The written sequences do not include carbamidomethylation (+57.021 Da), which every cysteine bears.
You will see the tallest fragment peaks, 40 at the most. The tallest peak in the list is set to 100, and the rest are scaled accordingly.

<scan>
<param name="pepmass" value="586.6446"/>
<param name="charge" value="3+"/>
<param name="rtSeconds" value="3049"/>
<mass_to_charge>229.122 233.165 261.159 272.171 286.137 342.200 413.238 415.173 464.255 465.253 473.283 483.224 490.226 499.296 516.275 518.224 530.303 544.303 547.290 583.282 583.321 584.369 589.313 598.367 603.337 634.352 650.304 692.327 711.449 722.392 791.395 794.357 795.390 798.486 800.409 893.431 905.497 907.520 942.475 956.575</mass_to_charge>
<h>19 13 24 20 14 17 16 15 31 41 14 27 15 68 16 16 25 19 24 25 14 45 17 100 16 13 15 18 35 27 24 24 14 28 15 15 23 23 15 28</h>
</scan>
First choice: GVAPDTGFNTSIVNIPR (90%)
Modifications: none | Calculated monoisotopic mass: 1756.9108 Da | Precursor mass error: +0.7 ppm | Precursor neutral mass: 1756.912 Da | Stretches of unproven order: G1-T10, N14-I15, P16-R17
Fragment assignments: y2+ (272.171); y4+ (499.296); y5+ (598.367); y6+ (711.449); y7+ (798.486); PDTGF internal (518.224)

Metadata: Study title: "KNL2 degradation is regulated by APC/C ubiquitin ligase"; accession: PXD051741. The origin of the sample is Arabidopsis thaliana. The study asks how the kinetochore protein KNL2 is degraded in Arabidopsis and tests the role of the APC/C ubiquitin ligase. Tagged KNL2 was affinity-purified from Arabidopsis suspension cells, and the co-purified proteins were identified by gel-based LC-MS/MS to find interaction partners, including ubiquitin-pathway proteins. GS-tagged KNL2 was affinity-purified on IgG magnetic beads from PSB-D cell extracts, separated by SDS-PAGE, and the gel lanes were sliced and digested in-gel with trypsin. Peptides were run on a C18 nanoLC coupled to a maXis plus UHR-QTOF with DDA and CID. Sample conditions: extract: IgG bead affinity purification, in-gel tryptic digest. The peptides result from digestion with trypsin. Data were collected on maXis.